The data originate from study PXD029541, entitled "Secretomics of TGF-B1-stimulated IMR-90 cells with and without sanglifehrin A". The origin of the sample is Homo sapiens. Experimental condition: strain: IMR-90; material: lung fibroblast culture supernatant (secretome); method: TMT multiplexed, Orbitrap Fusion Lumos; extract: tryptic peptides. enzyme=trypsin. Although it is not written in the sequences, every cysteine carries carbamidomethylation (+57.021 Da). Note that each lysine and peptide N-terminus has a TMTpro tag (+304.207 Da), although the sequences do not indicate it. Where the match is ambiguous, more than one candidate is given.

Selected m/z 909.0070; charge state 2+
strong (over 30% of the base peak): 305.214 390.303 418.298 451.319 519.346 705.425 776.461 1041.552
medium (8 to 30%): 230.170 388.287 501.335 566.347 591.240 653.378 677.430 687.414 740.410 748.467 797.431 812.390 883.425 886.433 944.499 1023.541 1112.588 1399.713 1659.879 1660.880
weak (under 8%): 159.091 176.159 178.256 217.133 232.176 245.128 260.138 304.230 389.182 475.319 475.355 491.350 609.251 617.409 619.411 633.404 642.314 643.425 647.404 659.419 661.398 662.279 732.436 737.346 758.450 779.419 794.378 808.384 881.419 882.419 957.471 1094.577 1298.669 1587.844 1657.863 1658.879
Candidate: ITWAPFGSSDK - 99%
Modifications: only the fixed ones | Formula: C72[13C]14H131N15[15N]4O23 | Theoretical neutral mass: 1816.0016 Da | Explained intensity: 78% | Bond coverage: 10 of 10 | Organism: Homo sapiens | Precursor neutral mass: 1815.999 Da | Residues whose order the peaks leave open: none
Peak labels: 1041.55 (y7), 418.30 (b1), 519.35 (b2), 776.46 (b4), 390.30 (a1), 305.21 (intact tag), 451.32 (y1), 705.43 (b3), 677.43 (a3), 797.43 (y5), 1112.59 (y8), 687.41 (b3-18), 653.38 (y3), 501.34 (b2-18), 748.47 (a4), 944.50 (y6), 566.35 (y2), 740.41 (y4), 591.24 (internal PFGSSD), 1399.71 (y10), 1023.54 (y7-18), 217.13 (internal PF-28), 758.45 (b4-18), 1298.67 (y9), 245.13 (internal PF), 159.09 (immonium W), 1094.58 (y8-18), 491.35 (a2), 389.18 (internal PFGS), 779.42 (y5-18)